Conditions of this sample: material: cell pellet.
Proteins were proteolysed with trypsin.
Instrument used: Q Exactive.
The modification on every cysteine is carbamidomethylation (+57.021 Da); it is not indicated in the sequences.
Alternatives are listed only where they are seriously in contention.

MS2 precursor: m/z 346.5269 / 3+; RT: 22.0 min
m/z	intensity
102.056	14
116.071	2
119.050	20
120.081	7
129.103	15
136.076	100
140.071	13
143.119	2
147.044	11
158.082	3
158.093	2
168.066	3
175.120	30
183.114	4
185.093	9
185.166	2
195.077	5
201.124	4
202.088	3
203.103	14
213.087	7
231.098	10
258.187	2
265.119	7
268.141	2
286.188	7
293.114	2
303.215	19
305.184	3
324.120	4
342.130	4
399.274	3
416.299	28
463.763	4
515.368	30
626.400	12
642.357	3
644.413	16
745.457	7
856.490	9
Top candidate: YETEVIKR
Estimated confidence: very high
Also possible: none
Calculated monoisotopic mass: 1036.5553 Da
Precursor error: +3.4 ppm
Explained intensity: 72%
Bond coverage: 6 of 7
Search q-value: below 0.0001
Measured neutral mass: 1036.559 Da
Residues whose order the peaks leave open: Y1-E2
Annotated peaks: 102.06 -> Imm-E, 136.08 -> Imm-Y, 158.09 -> y1-NH3, 175.12 -> y1, 203.10 -> internal ET-CO, 213.09 -> internal ET-H2O, 231.10 -> internal ET, 258.19 -> y4++, 265.12 -> a2, 286.19 -> y2-NH3, 293.11 -> b2, 303.22 -> y2, 399.27 -> y3-NH3, 416.30 -> y3, 515.37 -> y4, 626.40 -> y5-H2O, 644.41 -> y5, 745.46 -> y6, 856.49 -> y7-H2O